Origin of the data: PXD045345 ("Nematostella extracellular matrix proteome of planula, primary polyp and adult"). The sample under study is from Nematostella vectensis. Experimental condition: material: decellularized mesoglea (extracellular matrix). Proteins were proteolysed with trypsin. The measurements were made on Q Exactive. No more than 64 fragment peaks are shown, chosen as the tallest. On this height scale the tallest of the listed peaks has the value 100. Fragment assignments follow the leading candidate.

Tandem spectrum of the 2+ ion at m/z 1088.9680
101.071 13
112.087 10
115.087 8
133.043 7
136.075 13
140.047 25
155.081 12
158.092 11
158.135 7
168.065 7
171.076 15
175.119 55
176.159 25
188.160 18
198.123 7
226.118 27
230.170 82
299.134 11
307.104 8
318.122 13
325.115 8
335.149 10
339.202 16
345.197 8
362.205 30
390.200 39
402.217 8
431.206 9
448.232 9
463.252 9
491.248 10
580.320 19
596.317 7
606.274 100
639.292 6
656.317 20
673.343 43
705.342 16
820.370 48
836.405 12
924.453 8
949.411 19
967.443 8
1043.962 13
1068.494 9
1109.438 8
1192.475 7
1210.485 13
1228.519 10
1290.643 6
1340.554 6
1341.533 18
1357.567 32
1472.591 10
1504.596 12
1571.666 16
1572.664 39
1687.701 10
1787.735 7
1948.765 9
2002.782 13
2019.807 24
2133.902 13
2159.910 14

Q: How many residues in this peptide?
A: Length: 15 residues.

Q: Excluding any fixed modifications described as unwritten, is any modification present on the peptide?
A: Yes, namely a TMT 6/10/11-plex tag on the N-terminus, carbamidomethylation on C1, carbamidomethylation on C7 and carbamidomethylation on C14.

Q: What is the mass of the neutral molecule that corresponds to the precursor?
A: First m/z − 1.00728, then × 2: 2175.921 Da.

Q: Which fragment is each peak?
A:
175.119	y1 +R
335.149	y2 +C(cam)
448.232	y3 +L
673.343	y5 +PQ
836.405	y6 +Y
967.443	y7 +M
1068.494	y8 +T
1228.519	y9 +C(cam)
1357.567	y10 +E
1472.591	y11 +D
1571.666	y12 +V
1787.735	y14 +TD
390.200	b1 +(tmt)-C(cam)
491.248	b2 +T
606.274	b3 +D
705.342	b4 +V
820.370	b5 +D
949.411	b6 +E
1109.438	b7 +C(cam)
1210.485	b8 +T
1341.533	b9 +M
1504.596	b10 +Y
158.092	y1-NH3
318.122	y2-NH3
431.206	y3-NH3
656.317	y5-NH3
1192.475	b8-H2O
362.205	a1
463.252	a2
198.123	int. PQ-CO
226.118	int. PQ
339.202	int. PQL
101.071	immonium Q
112.087	immonium R-NH3
133.043	immonium C(cam)
136.075	immonium Y
230.170	tag ion

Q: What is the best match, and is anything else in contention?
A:
* (tmt)-C(cam)TDVDEC(cam)TMYPQLC(cam)R - 0.99